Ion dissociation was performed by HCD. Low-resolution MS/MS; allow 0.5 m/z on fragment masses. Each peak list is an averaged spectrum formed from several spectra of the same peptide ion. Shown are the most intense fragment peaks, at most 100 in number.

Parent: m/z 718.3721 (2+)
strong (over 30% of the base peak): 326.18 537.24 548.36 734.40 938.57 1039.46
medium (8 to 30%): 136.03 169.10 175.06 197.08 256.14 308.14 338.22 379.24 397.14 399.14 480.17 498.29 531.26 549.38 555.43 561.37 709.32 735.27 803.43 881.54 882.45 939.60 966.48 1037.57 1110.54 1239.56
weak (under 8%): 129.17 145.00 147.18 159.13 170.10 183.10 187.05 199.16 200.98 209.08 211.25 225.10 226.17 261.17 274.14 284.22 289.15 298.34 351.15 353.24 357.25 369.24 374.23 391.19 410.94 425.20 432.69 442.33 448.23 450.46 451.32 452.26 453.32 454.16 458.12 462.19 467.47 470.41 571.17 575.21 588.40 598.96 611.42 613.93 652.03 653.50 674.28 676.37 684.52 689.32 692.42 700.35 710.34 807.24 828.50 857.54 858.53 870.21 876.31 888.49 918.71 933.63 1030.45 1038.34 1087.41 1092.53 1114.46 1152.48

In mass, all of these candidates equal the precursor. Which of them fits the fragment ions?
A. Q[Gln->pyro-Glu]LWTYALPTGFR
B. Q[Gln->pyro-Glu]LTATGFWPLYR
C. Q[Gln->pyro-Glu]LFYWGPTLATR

Q[Gln->pyro-Glu]LTATGFWPLYR (B). Matched b and y ions stand at 6 for A, 15 for B and 4 for C.

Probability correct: 99%
Marked peaks:
175.06 → y1
338.22 → y2
548.36 → y4
734.40 → y5
881.54 → y6
938.57 → y7
1039.46 → y8
1110.54 → y9
225.10 → b2
326.18 → b3
397.14 → b4
498.29 → b5
555.43 → b6
888.49 → b8
531.26 → y4-NH3
1092.53 → y9-H2O
308.14 → b3-H2O
379.24 → b4-H2O
480.17 → b5-H2O
537.24 → b6-H2O
197.08 → a2
298.34 → a3
369.24 → a4
709.32 → parent-H2O 2+
136.03 → Imm-Y
159.13 → Imm-W
549.38 → y4 iso1
735.27 → y5 iso1
882.45 → y6 iso1
939.60 → y7 iso1